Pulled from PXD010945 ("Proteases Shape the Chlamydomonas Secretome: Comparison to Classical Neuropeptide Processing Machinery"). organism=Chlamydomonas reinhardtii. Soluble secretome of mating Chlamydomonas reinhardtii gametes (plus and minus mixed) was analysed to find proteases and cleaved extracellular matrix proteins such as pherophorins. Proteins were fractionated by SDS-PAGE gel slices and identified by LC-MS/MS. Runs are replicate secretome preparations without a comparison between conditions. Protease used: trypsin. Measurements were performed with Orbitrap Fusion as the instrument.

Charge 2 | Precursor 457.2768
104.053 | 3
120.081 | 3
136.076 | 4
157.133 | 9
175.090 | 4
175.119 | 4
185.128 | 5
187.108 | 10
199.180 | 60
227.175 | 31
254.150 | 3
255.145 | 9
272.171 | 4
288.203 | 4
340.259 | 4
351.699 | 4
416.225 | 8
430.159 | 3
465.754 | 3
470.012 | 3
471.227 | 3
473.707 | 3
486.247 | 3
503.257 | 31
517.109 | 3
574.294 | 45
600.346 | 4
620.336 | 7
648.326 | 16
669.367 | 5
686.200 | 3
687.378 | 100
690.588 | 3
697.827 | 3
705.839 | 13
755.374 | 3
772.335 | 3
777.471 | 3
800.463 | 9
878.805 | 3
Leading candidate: IILASGSPR
Est. probability: 0.99
Lower-ranked matches: -
Mods: none; Precursor error: -0.2 ppm; Share of listed intensity explained: 74%; Cleavages seen: 7 of 8; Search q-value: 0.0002; Species: Chlamydomonas reinhardtii; Observed mass: 912.539 Da
Ions assigned:
157.13,internal LA-CO
175.12,y1
185.13,internal LA
199.18,a2
227.18,b2
255.15,y2-NH3
272.17,y2
340.26,b3
416.23,y4
503.26,y5
574.29,y6
669.37,y7-H2O
687.38,y7
800.46,y8